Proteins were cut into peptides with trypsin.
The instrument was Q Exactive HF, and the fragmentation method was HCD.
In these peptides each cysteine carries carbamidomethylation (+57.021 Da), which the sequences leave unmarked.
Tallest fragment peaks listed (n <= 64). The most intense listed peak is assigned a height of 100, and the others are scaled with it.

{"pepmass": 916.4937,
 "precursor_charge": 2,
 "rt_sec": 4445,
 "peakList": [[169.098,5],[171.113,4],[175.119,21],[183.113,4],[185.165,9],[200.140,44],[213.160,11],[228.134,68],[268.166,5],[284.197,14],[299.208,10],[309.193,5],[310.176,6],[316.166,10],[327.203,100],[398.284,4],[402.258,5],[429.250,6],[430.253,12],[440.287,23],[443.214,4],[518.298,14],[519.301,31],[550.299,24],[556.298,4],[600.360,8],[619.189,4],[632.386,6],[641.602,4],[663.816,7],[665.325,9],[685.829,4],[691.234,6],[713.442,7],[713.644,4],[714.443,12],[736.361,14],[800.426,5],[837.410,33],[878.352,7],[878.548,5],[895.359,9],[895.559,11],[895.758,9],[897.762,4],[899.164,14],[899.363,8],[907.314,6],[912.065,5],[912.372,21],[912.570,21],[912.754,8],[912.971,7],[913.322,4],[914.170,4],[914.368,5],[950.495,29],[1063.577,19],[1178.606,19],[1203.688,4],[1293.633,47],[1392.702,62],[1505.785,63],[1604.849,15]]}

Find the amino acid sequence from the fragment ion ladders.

For precursor m/z 916.4937 and charge 2+: neutral mass 1830.973 Da.

y ions read from the C-terminal end; the starting point is water plus a proton (19.018):
y1 175.119: +156.101 = R
y(n) 550.299: +375.180 = a gap of unknown composition
y(n) 665.325: +115.026 = D
y(n) 736.361: +71.036 = A
y(n) 837.410: +101.049 = T
y(n) 950.495: +113.085 = L/I
y(n) 1063.577: +113.082 = L/I
y(n) 1178.606: +115.029 = D
y(n) 1293.633: +115.027 = D
y(n) 1392.702: +99.069 = V
y(n) 1505.785: +113.083 = L/I
y(n) 1604.849: +99.064 = V
MH+ - last y ion: 227.13 = a gap that fits A + R, or L/I + N, or Q + V (order open)

b ladder, starting at 1.007 for a proton, read from the N-terminus:
b2 228.134: +227.127 = a gap that fits A + R, or L/I + N, or Q + V (order open)
b3 327.203: +99.069 = V
b4 440.287: +113.084 = L/I

Result: {227.127}VLVDDLLTAD{375.180}R, incomplete where a mass is shown. Each L may be isoleucine.

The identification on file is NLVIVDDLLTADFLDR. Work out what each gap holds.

227.127 = NL (calculated 227.127)
375.180 = FLD (calculated 375.179)
The peptide's calculated mass is 1830.973 Da.

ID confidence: firm, 99%
Interpreted peaks: b3 = 327.20, b2 = 228.13, y13 = 1505.79, y12 = 1392.70, y11 = 1293.63, a2 = 200.14, y7 = 837.41, y8 = 950.50, y4 = 550.30, b4 = 440.29, y1 = 175.12, y9 = 1063.58, y10 = 1178.61, y14 = 1604.85, y6 = 736.36, int(LV) = 213.16, a3 = 299.21, y5 = 665.33, int(LV-CO) = 185.17, b3-NH3 = 310.18, b3-H2O = 309.19, int(IVDD) = 443.21